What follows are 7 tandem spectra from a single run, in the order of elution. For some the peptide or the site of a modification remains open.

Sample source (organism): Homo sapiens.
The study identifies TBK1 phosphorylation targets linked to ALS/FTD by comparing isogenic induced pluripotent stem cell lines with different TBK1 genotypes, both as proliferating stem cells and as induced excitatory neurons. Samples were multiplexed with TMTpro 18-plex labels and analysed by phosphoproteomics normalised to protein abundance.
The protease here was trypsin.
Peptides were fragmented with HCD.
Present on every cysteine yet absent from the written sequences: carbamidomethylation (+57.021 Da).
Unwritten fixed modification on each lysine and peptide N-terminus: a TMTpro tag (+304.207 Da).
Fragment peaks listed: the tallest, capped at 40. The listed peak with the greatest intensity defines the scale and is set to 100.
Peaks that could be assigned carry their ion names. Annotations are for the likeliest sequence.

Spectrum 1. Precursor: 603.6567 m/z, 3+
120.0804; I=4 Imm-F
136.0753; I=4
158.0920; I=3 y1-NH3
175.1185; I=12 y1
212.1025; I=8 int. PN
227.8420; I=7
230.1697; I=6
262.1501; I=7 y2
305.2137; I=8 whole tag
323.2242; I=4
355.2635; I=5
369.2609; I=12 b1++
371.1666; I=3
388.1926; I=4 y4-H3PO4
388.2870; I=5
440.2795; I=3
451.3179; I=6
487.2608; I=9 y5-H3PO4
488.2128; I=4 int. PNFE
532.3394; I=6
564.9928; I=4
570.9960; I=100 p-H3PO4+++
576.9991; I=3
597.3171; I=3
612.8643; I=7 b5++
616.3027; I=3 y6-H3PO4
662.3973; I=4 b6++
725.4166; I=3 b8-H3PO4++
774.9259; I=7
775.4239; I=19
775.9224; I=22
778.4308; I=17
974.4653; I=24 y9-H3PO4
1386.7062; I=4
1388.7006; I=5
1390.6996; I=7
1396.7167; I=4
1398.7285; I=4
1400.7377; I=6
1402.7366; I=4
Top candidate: KPNFEVGS(+79.97)SR
Reliability: 0.95
Modified residues: phosphorylation on S8 | Monoisotopic mass: 1807.9479 Da | Precursor error: +0.2 ppm

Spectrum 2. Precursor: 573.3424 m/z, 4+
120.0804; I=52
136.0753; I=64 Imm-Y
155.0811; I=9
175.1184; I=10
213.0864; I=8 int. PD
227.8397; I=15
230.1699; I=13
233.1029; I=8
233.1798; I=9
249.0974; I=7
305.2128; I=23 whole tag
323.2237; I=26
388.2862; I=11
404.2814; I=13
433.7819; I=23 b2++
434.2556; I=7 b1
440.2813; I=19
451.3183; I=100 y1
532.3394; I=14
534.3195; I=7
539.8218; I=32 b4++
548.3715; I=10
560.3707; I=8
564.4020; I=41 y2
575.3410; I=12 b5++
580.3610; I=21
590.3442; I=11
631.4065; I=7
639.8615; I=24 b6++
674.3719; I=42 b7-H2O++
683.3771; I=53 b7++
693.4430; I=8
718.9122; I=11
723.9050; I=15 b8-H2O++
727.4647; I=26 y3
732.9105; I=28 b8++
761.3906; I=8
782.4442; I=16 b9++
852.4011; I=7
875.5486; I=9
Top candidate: EKPDAESVVYLK
Reliability: 0.99
Modified residues: only the fixed ones | Monoisotopic mass: 2289.3402 Da | Precursor error: +0.1 ppm | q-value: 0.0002

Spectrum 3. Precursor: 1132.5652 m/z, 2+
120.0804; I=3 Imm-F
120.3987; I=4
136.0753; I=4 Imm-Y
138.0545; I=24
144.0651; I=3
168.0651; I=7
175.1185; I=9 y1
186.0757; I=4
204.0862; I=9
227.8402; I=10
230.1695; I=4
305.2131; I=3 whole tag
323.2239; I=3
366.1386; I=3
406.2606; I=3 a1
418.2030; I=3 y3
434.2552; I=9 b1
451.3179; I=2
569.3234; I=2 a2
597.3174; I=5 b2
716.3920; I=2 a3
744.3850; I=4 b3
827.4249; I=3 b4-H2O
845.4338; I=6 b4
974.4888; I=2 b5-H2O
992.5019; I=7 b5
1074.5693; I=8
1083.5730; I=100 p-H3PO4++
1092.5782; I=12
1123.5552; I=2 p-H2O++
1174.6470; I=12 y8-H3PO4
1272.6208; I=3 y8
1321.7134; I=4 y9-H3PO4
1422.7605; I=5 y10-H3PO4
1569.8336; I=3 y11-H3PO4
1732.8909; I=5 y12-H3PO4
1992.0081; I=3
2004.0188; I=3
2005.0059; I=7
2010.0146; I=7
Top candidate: EYFTFPAS(+79.97)KSQDR
Reliability: 0.50
Other possibilities: EYFTFPASKS(+79.97)QDR, 0.45
The fragments leave the site open.

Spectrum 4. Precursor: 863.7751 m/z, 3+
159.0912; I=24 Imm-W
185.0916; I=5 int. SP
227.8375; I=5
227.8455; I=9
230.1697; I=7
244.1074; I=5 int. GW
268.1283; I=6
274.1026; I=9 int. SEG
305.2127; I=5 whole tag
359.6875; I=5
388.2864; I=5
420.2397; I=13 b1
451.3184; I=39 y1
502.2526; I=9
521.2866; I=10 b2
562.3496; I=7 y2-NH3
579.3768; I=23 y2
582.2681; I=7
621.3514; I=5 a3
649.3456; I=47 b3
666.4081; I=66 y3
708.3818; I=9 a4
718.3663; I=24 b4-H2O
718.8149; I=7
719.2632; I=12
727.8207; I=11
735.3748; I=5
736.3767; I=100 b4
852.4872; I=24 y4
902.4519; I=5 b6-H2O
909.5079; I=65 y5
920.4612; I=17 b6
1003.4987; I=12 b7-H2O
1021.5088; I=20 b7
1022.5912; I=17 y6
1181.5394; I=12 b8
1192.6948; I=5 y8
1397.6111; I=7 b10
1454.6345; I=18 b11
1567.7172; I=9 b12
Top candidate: DTQSPSTCSEGLLGWSQK
Reliability: 0.99
Modified residues: only the fixed ones | Monoisotopic mass: 2588.3038 Da | Precursor error: -0.1 ppm | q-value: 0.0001

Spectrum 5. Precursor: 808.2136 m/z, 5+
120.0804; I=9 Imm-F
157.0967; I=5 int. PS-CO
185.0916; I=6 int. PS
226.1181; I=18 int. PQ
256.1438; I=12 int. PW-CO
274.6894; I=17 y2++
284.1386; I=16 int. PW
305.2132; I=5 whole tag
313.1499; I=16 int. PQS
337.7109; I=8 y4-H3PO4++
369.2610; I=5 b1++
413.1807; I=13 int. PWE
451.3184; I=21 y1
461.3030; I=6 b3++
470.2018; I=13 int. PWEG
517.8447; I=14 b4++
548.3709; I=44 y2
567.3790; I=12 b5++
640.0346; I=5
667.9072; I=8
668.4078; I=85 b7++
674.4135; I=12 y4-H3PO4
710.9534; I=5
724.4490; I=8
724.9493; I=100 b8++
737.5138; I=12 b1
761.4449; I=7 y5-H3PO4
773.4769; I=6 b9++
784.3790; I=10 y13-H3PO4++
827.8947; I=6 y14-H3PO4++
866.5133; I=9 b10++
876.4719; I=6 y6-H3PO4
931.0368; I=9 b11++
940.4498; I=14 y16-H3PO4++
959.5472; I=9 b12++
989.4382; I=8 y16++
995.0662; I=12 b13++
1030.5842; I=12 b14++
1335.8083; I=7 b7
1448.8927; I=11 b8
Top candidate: KPSLVSDLPWEGAAPQSPSFSGSEDSGS(+79.97)PK
Reliability: 0.95
Modified residues: phosphorylation on S28 | Monoisotopic mass: 4036.0288 Da | Precursor error: +0.7 ppm | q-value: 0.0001

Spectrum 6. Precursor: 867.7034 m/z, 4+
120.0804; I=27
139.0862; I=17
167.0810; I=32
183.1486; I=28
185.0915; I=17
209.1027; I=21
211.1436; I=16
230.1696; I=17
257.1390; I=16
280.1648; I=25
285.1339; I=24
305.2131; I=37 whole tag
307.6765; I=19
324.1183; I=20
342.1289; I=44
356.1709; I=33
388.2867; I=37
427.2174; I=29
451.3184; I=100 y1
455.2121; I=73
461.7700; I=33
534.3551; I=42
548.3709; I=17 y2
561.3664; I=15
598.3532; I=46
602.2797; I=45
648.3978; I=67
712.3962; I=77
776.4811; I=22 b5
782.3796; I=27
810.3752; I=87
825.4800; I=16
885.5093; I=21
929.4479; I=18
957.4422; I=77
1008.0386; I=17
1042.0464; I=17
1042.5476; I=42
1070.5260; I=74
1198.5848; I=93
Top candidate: ISTVAVQS(+79.97)VNAGAPLITSTSPTTATS(+79.97)PK
Reliability: 0.10
Other possibilities: ISTVAVQS(+79.97)VNAGAPLITSTS(+79.97)PTTATSPK, 0.10; ISTVAVQSVNAGAPLITSTS(+79.97)PTTATS(+79.97)PK, 0.05; something else, 0.75
The fragments leave the site open.

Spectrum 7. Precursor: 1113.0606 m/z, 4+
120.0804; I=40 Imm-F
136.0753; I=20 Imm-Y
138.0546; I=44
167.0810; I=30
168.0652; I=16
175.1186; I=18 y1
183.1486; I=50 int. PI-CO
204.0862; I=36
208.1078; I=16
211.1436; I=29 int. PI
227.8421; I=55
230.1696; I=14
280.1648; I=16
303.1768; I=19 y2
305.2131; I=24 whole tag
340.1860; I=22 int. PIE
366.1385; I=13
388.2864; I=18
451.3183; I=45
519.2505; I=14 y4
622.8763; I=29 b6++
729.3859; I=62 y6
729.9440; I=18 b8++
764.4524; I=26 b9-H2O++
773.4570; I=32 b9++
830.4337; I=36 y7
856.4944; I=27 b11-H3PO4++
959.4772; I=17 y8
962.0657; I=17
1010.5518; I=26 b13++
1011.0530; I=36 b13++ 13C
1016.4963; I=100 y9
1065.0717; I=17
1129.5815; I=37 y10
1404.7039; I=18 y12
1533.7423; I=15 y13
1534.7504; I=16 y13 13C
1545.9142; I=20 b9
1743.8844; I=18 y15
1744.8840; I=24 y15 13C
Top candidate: KYSLGSITSPS(+79.97)PISSPTFS(+79.97)PIEFQIGETPLSEQR
Reliability: 0.40
Other possibilities: KYSLGSITSPS(+79.97)PISS(+79.97)PTFSPIEFQIGETPLSEQR, 0.25; KYSLGSITSPS(+79.97)PIS(+79.97)SPTFSPIEFQIGETPLSEQR, 0.05; something else, 0.30
The fragments leave the site open.